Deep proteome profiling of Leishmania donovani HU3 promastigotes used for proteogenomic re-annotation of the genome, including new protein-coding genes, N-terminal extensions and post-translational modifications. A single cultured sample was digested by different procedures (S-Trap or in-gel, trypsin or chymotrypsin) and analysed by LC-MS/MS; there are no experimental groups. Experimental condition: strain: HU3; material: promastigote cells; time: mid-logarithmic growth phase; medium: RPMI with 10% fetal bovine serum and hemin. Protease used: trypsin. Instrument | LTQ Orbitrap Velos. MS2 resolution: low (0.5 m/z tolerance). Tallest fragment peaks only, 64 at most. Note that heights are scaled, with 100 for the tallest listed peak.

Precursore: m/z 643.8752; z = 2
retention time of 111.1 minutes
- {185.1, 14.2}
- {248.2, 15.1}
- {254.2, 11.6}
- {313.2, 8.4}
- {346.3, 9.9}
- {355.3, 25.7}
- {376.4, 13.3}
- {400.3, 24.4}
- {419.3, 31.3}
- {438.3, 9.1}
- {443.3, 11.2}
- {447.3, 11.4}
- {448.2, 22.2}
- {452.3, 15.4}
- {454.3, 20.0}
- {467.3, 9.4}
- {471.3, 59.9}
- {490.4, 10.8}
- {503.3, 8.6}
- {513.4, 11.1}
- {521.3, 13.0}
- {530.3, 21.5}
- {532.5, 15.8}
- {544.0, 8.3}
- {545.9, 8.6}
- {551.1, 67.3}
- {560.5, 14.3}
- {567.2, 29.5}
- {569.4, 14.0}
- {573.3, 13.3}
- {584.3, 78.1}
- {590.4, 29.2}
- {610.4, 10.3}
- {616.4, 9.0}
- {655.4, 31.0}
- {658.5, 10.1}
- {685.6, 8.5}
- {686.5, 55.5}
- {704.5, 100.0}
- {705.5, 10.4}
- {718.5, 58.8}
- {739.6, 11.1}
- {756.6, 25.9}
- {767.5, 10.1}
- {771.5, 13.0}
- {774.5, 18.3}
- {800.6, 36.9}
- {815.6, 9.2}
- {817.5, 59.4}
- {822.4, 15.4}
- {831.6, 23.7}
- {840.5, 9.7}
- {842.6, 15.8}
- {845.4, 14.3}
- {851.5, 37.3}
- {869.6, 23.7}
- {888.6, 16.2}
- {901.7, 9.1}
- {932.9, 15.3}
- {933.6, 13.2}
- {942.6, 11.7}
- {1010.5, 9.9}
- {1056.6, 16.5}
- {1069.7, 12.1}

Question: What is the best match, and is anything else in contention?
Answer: VSPATLSAITGAAK, 99%

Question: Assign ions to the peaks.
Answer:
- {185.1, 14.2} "?"
- {248.2, 15.1} "?"
- {254.2, 11.6} "?"
- {313.2, 8.4} "?"
- {346.3, 9.9} "y4"
- {355.3, 25.7} "b4"
- {376.4, 13.3} "?"
- {400.3, 24.4} "?"
- {419.3, 31.3} "?"
- {438.3, 9.1} "b5-H2O"
- {443.3, 11.2} "?"
- {447.3, 11.4} "y5"
- {448.2, 22.2} "?"
- {452.3, 15.4} "?"
- {454.3, 20.0} "?"
- {467.3, 9.4} "?"
- {471.3, 59.9} "?"
- {490.4, 10.8} "?"
- {503.3, 8.6} "?"
- {513.4, 11.1} "?"
- {521.3, 13.0} "?"
- {530.3, 21.5} "?"
- {532.5, 15.8} "?"
- {544.0, 8.3} "?"
- {545.9, 8.6} "?"
- {551.1, 67.3} "y12 2+"
- {560.5, 14.3} "y6"
- {567.2, 29.5} "?"
- {569.4, 14.0} "b6"
- {573.3, 13.3} "?"
- {584.3, 78.1} "?"
- {590.4, 29.2} "?"
- {610.4, 10.3} "?"
- {616.4, 9.0} "?"
- {655.4, 31.0} "?"
- {658.5, 10.1} "?"
- {685.6, 8.5} "?"
- {686.5, 55.5} "?"
- {704.5, 100.0} "?"
- {705.5, 10.4} "?"
- {718.5, 58.8} "y8"
- {739.6, 11.1} "?"
- {756.6, 25.9} "?"
- {767.5, 10.1} "?"
- {771.5, 13.0} "?"
- {774.5, 18.3} "?"
- {800.6, 36.9} "?"
- {815.6, 9.2} "?"
- {817.5, 59.4} "?"
- {822.4, 15.4} "b9-H2O"
- {831.6, 23.7} "y9"
- {840.5, 9.7} "b9"
- {842.6, 15.8} "?"
- {845.4, 14.3} "?"
- {851.5, 37.3} "?"
- {869.6, 23.7} "?"
- {888.6, 16.2} "?"
- {901.7, 9.1} "?"
- {932.9, 15.3} "?"
- {933.6, 13.2} "?"
- {942.6, 11.7} "?"
- {1010.5, 9.9} "?"
- {1056.6, 16.5} "?"
- {1069.7, 12.1} "b12"

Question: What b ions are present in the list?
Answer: b4, b6, b9 and b12.

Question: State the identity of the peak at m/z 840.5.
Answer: That's b9 at m/z 840.5, in other words the first 9 residues (VSPATLSAI), charge 1+.

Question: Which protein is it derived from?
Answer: Electron transfer flavoprotein subunit alpha (CGC20_13495, A0A504WXC4), residues 23 to 36; it is shared, with other genes numbering 1.

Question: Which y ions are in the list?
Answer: y4, y5, y6, y8, y9 and y12.